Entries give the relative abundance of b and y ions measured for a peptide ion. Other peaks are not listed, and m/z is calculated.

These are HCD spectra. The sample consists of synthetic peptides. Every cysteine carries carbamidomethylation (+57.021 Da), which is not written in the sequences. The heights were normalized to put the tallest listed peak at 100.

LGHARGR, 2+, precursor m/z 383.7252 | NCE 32
  [171.1128,19%] <b2>
  [175.1190,87%] <y1>
  [232.1404,29%] <y2>
  [298.6724,81%] <y5^2>
  [308.1717,54%] <b3>
  [327.1831,100%] <y6^2>
  [459.2786,24%] <y4>
  [535.3099,10%] <b5>
  [592.3314,17%] <b6>

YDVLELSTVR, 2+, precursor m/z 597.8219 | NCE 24
  [175.1190,5%] <y1>
  [274.1874,4%] <y2>
  [279.0975,70%] <b2>
  [375.2350,11%] <y3>
  [378.1660,69%] <b3>
  [409.2425,2%] <y7^2>
  [458.7767,10%] <y8^2>
  [462.2671,40%] <y4>
  [491.2500,14%] <b4>
  [575.3511,60%] <y5>
  [620.2926,17%] <b5>
  [704.3937,100%] <y6>
  [733.3767,6%] <b6>
  [817.4778,99%] <y7>
  [820.4087,2%] <b7>
  [916.5462,48%] <y8>
  [1031.5731,16%] <y9>

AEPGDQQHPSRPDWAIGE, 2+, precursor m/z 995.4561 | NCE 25
  [201.0870,1%] <b2>
  [205.0819,2%] <y2>
  [318.1660,1%] <y3>
  [470.1881,2%] <b5>
  [575.2824,3%] <y5>
  [708.3185,5%] <b13^2>
  [726.3053,4%] <b7>
  [760.8657,6%] <y13^2>
  [787.3621,5%] <y7>
  [801.3582,4%] <b14^2>
  [818.3792,2%] <y14^2>
  [836.8768,20%] <b15^2>
  [863.3642,16%] <b8>
  [893.4188,21%] <b16^2>
  [895.4163,100%] <y16^2>
  [921.9295,6%] <b17^2>
  [943.4632,2%] <y8>
  [960.4170,2%] <b9>
  [1030.4952,2%] <y9>
  [1127.5480,27%] <y10>
  [1203.5502,5%] <b11>
  [1264.6069,8%] <y11>
  [1392.6655,2%] <y12>
  [1415.6299,6%] <b13>
  [1520.7241,2%] <y13>
  [1789.8252,2%] <y16>

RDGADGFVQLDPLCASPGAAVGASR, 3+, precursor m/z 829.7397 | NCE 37
  [175.1190,11%] <y1>
  [262.1510,5%] <y2>
  [272.1353,3%] <b2>
  [333.1881,2%] <y3>
  [360.1590,3%] <b7^2>
  [390.2096,17%] <y4>
  [393.2169,9%] <y9^2>
  [400.1939,3%] <b4>
  [409.6932,5%] <b8^2>
  [436.7329,1%] <y10^2>
  [472.2514,2%] <y11^2>
  [473.7225,3%] <b9^2>
  [489.2780,13%] <y5>
  [515.2208,42%] <b5>
  [530.2645,2%] <b10^2>
  [560.3151,11%] <y6>
  [572.2423,13%] <b6>
  [587.7780,2%] <b11^2>
  [631.3522,8%] <y7>
  [636.3044,1%] <b12^2>
  [657.3351,3%] <y14^2>
  [688.3737,20%] <y8>
  [719.3107,44%] <b7>
  [785.4265,100%] <y9>
  [818.3792,28%] <b8>
  [872.4584,39%] <y10>
  [943.4955,35%] <y11>
  [946.4377,27%] <b9>
  [1059.5217,8%] <b10>
  [1103.5262,38%] <y12>
  [1174.5487,65%] <b11>
  [1216.6102,7%] <y13>
  [1313.6631,26%] <y14>
  [1384.6855,4%] <b13>
  [1428.6899,4%] <y15>

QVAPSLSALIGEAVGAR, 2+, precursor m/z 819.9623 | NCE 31
  [175.1190,11%] <y1>
  [228.1343,39%] <b2>
  [299.1714,76%] <b3>
  [303.1775,9%] <y3>
  [402.2459,4%] <y4>
  [473.2831,9%] <y5>
  [602.3256,7%] <y6>
  [622.3539,12%] <y13^2>
  [659.3471,47%] <y7>
  [670.8802,49%] <y14^2>
  [706.3988,22%] <y15^2>
  [772.4312,29%] <y8>
  [885.5153,23%] <y9>
  [956.5524,23%] <y10>
  [1043.5844,45%] <y11>
  [1156.6685,13%] <y12>
  [1243.7004,24%] <y13>
  [1340.7533,100%] <y14>
  [1411.7904,34%] <y15>

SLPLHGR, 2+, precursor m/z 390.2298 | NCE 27
  [175.1190,14%] <y1>
  [201.1234,40%] <b2>
  [232.1404,6%] <y2>
  [241.6453,5%] <y4^2>
  [290.1717,100%] <y5^2>
  [298.1761,1%] <b3>
  [303.1739,1%] <b6^2>
  [346.7137,2%] <y6^2>
  [369.1993,36%] <y3>
  [482.2834,18%] <y4>
  [579.3362,94%] <y5>

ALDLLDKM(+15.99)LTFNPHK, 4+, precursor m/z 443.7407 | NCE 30
  [147.1128,29%] <y1>
  [185.1284,64%] <b2>
  [191.1159,7%] <y3^2>
  [284.1717,37%] <y2>
  [300.1554,25%] <b3>
  [321.6715,6%] <y5^2>
  [372.1954,7%] <y6^2>
  [381.2245,100%] <y3>
  [413.2395,5%] <b4>
  [495.2674,29%] <y4>
  [502.2551,5%] <y8^2>
  [529.9448,6%] <y13^3>
  [566.3026,42%] <y9^2>
  [623.8161,70%] <y10^2>
  [639.3441,15%] <b11^2>
  [642.3358,80%] <y5>
  [680.3581,85%] <y11^2>
  [736.9001,20%] <y12^2>
  [743.3835,62%] <y6>
  [794.4136,18%] <y13^2>
  [856.4676,45%] <y7>
  [1003.5030,22%] <y8>

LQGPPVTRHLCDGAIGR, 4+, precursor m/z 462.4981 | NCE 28
  [175.1190,6%] <y1>
  [232.1404,6%] <y2>
  [242.1499,14%] <b2>
  [299.1714,2%] <b3>
  [345.2245,8%] <y3>
  [374.6740,1%] <y7^2>
  [396.2242,2%] <b4>
  [416.2616,3%] <y4>
  [431.2160,3%] <y8^2>
  [452.2385,1%] <y12^3>
  [473.2831,18%] <y5>
  [484.5894,6%] <y13^3>
  [493.2769,3%] <b5>
  [493.7802,1%] <b9^2>
  [499.7455,3%] <y9^2>
  [516.9403,27%] <y14^3>
  [535.9474,59%] <y15^3>
  [577.7960,4%] <y10^2>
  [578.6337,8%] <y16^3>
  [588.3100,14%] <y6>
  [628.3198,19%] <y11^2>
  [630.3375,3%] <b11^2>
  [677.8541,11%] <y12^2>
  [726.3804,100%] <y13^2>
  [748.3406,9%] <y7>
  [774.9068,9%] <y14^2>
  [808.4223,1%] <b15^2>
  [861.4247,3%] <y8>

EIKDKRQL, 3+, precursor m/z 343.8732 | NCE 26
  [132.1019,16%] <y1>
  [272.6819,30%] <y4^2>
  [330.1954,16%] <y5^2>
  [385.7296,29%] <b6^2>
  [394.2429,52%] <y6^2>
  [416.2616,17%] <y3>
  [449.7589,100%] <b7^2>
  [450.7849,14%] <y7^2>
  [544.3566,8%] <y4>
  [659.3835,16%] <y5>

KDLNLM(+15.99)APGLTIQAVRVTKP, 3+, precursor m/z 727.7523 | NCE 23
  [116.0706,81%] <y1>
  [244.1292,7%] <b2>
  [244.1656,18%] <y2>
  [345.2133,5%] <y3>
  [357.2133,5%] <b3>
  [449.7771,9%] <y8^2>
  [478.7471,4%] <b9^2>
  [506.3191,6%] <y9^2>
  [535.2892,4%] <b10^2>
  [556.8430,5%] <y10^2>
  [585.8130,30%] <b11^2>
  [600.3828,4%] <y5>
  [642.3550,11%] <b12^2>
  [690.4221,12%] <y13^2>
  [699.4512,6%] <y6>
  [725.9407,9%] <y14^2>
  [731.3756,11%] <b6>
  [741.9029,16%] <b14^2>
  [770.4883,14%] <y7>
  [791.4371,4%] <b15^2>
  [799.4584,15%] <y15^2>
  [802.4128,22%] <b7>
  [856.0004,8%] <y16^2>
  [869.4876,10%] <b16^2>
  [898.5469,18%] <y8>
  [913.0219,12%] <y17^2>
  [919.0219,16%] <b17^2>
  [956.4870,8%] <b9>
  [969.5457,69%] <b18^2>
  [969.5639,69%] <y18^2>
  [1011.6309,6%] <y9>
  [1027.0774,14%] <y19^2>
  [1033.5931,100%] <b19^2>
  [1069.5710,9%] <b10>
  [1170.6188,10%] <b11>
  [1283.7028,3%] <b12>

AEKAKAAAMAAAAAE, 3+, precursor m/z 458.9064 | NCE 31
  [148.0604,100%] <y1>
  [201.0870,21%] <b2>
  [219.0975,34%] <y2>
  [290.1347,1%] <y3>
  [329.1819,1%] <b3>
  [335.6978,1%] <b7^2>
  [371.2163,2%] <b8^2>
  [400.2191,5%] <b4>
  [436.7366,7%] <b9^2>
  [472.2551,23%] <b10^2>
  [507.7737,50%] <b11^2>
  [523.7686,8%] <y12^2>
  [528.3140,2%] <b5>
  [543.2922,32%] <b12^2>
  [578.8108,6%] <b13^2>
  [599.3511,4%] <b6>
  [614.3293,1%] <b14^2>
  [670.3882,9%] <b7>
  [741.4254,12%] <b8>
  [847.3978,3%] <y10>
  [872.4658,4%] <b9>
  [943.5030,5%] <b10>
  [1014.5401,5%] <b11>
  [1085.5771,2%] <b12>

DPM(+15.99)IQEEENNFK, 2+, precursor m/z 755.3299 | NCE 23
  [147.1128,10%] <y1>
  [213.0870,6%] <b2>
  [294.1812,12%] <y2>
  [360.1224,51%] <b3>
  [408.2242,8%] <y3>
  [455.2010,3%] <y7^2>
  [473.2065,61%] <b4>
  [519.2303,2%] <y8^2>
  [522.2671,14%] <y4>
  [601.2650,29%] <b5>
  [649.2901,40%] <y10^2>
  [651.3097,14%] <y5>
  [697.8165,77%] <y11^2>
  [730.3076,16%] <b6>
  [780.3522,27%] <y6>
  [859.3502,6%] <b7>
  [909.3948,53%] <y7>
  [988.3928,6%] <b8>
  [1037.4534,100%] <y8>
  [1102.4358,3%] <b9>
  [1150.5375,38%] <y9>
  [1216.4786,4%] <b10>
  [1297.5729,7%] <y10>
  [1363.5471,6%] <b11>

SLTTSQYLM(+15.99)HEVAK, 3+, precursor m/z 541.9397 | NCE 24
  [147.1128,1%] <y1>
  [201.1234,19%] <b2>
  [218.1499,2%] <y2>
  [292.1635,1%] <y5^2>
  [302.1711,3%] <b3>
  [317.2183,1%] <y3>
  [365.6812,1%] <y6^2>
  [403.2187,1%] <b4>
  [422.2233,1%] <y7^2>
  [446.2609,1%] <y4>
  [503.7549,1%] <y8^2>
  [567.7842,2%] <y9^2>
  [583.3198,1%] <y5>
  [589.7792,1%] <b10^2>
  [611.3002,12%] <y10^2>
  [661.8241,19%] <y11^2>
  [703.8347,4%] <b12^2>
  [712.3480,100%] <y12^2>
  [730.3552,2%] <y6>
  [739.3532,1%] <b13^2>
  [768.8900,1%] <y13^2>
  [843.4393,1%] <y7>
  [1006.5026,1%] <y8>
  [1134.5612,1%] <y9>
  [1221.5933,1%] <y10>

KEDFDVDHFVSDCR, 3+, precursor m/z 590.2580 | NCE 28
  [175.1190,4%] <y1>
  [258.1448,4%] <b2>
  [335.1496,100%] <y2>
  [373.1718,7%] <b3>
  [392.1763,1%] <y6^2>
  [450.1765,4%] <y3>
  [460.7058,26%] <y7^2>
  [493.7143,60%] <b8^2>
  [518.2192,6%] <y8^2>
  [520.2402,1%] <b4>
  [537.2086,42%] <y4>
  [567.2485,30%] <b9^2>
  [567.7535,34%] <y9^2>
  [616.7828,13%] <b10^2>
  [625.2670,6%] <y10^2>
  [635.2672,12%] <b5>
  [636.2770,67%] <y5>
  [660.2988,2%] <b11^2>
  [698.8011,16%] <y11^2>
  [717.8123,36%] <b12^2>
  [734.3356,4%] <b6>
  [756.3146,39%] <y12^2>
  [783.3454,45%] <y6>
  [820.8359,54%] <y13^2>
  [849.3625,30%] <b7>
  [920.4043,5%] <y7>
  [986.4214,10%] <b8>
  [1035.4313,6%] <y8>